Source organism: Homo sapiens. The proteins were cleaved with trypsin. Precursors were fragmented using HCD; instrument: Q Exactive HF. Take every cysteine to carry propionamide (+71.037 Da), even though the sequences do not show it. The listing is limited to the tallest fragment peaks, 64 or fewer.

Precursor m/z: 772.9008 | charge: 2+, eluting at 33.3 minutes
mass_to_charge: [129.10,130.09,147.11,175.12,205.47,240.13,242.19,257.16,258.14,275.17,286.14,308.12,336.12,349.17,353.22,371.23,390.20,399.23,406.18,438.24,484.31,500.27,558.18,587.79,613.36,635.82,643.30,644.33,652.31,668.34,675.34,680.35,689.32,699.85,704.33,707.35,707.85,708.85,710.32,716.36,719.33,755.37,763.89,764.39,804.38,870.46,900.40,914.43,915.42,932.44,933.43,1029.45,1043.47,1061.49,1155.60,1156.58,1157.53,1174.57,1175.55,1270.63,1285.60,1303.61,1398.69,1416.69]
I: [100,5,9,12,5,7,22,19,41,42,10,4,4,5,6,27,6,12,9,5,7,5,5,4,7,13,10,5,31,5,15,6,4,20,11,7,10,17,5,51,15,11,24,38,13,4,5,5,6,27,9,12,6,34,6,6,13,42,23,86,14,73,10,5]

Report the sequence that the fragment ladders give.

Converting the precursor at m/z 772.9008 (2+) to neutral mass gives 1543.787 Da.

y ladder (C-terminus first), start = water + proton (19.018):
y1 147.11: +128.09 = K
y2 275.17: +128.06 = Q
y3 390.20: +115.03 = D
y5 675.34: +285.14 = tentatively E + R, or V + W, order unknown
y6 804.38: +129.04 = E
y7 932.44: +128.06 = Q
y8 1061.49: +129.05 = E
y9 1174.57: +113.08 = L/I
y10 1303.61: +129.04 = E
Last y -> MH+ (whole peptide): 241.18 = tentatively K + L/I, order unknown

b series from the N-terminal end, starting value H+ (1.007):
b2 242.19: +241.18 = tentatively K + L/I, order unknown
b3 371.23: +129.04 = E
b4 484.31: +113.08 = L/I
b5 613.36: +129.05 = E
b7 870.46: +257.10 = tentatively A + W, or E + Q, order unknown
b9 1155.60: +285.14 = tentatively E + R, or V + W, order unknown
b10 1270.63: +115.03 = D
b11 1398.69: +128.06 = Q
Going from the last b ion to the whole peptide (MH+ minus water): 128.09 = K

So far the sequence reads [241.18]ELEQE[285.14]DQK, with masses in place of the unread parts. Mass does not tell L from I, so L stands for either.

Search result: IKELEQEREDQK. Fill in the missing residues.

241.18: IK, 241.179 by calculation
285.14: RE, 285.144 by calculation
Its calculated mass is 1543.784 Da, and the precursor gives 1543.787.

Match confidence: confident, 99%
Identified fragments: 129.10: y1-H2O, 130.09: y1-NH3, 147.11: y1, 242.19: b2, 257.16: y2-H2O, 258.14: y2-NH3, 275.17: y2, 353.22: b3-H2O, 371.23: b3, 390.20: y3, 484.31: b4, 587.79: y9++, 613.36: b5, 635.82: b10++, 652.31: y10++, 675.34: y5, 699.85: b11++, 707.35: y11-H2O++, 707.85: y11-NH3++, 716.36: y11++, 763.89: prec-H2O++, 764.39: prec-NH3++, 804.38: y6, 870.46: b7, 914.43: y7-H2O, 915.42: y7-NH3, 932.44: y7, 1043.47: y8-H2O, 1061.49: y8, 1155.60: b9, 1174.57: y9, 1270.63: b10, 1285.60: y10-H2O, 1303.61: y10, 1398.69: b11